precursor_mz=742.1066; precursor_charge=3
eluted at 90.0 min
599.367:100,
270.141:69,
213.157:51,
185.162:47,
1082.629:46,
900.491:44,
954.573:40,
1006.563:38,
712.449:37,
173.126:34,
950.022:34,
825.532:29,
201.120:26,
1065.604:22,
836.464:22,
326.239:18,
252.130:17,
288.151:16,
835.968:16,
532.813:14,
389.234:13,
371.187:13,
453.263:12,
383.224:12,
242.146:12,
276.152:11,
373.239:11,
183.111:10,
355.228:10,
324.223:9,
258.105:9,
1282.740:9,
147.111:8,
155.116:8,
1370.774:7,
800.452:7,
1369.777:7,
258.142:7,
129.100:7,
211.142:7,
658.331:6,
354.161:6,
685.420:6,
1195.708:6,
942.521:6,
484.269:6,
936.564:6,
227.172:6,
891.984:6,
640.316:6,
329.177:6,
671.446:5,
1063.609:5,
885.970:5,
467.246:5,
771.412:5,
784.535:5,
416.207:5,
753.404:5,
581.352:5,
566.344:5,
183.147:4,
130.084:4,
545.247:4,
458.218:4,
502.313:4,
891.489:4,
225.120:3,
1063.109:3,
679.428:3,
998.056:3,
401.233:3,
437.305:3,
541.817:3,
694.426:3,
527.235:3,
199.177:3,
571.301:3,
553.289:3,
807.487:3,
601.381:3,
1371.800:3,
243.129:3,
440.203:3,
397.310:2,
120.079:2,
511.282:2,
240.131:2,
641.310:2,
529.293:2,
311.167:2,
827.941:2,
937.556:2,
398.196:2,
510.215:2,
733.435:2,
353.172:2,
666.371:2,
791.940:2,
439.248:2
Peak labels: b(2) = 213.157; a(2) = 185.162; y(16)++ = 900.491; y(18)++ = 1006.563; y(17)++ = 950.022; y(15)++ M+1 = 836.464; b(3) = 326.239; y(15)++ = 835.968; internal QII = 355.228; y(1) = 147.111; y(14)++ = 800.452; y(1)-H2O = 129.100; y(12)++ = 685.420; y(16)-NH3++ = 891.984; y(6) = 671.446; y(19)++ M+1 = 1063.609; y(7) = 784.535; y(1)-NH3 = 130.084; y(16)-H2O++ = 891.489; y(19)++ = 1063.109; y(18)-NH3++ = 998.056; y(14)-NH3++ = 791.940
Candidate peptides:
- VLLVEADDSTRQIIAALLRK 0.90
Elemental formula: C98H174N28O30
Calculated monoisotopic mass: 2223.2951 Da
Precursor error: +1.3 ppm
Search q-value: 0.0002
Neutral mass: 2223.298 Da
Order taken from the database: S9-I13, A15-R19

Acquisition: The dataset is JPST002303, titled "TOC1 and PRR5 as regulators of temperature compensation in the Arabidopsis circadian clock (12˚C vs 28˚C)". Taxonomy: Arabidopsis thaliana. Proteins were digested with trypsin. Mass spectrometer: Orbitrap Exploris 480. Fragmentation method: HCD.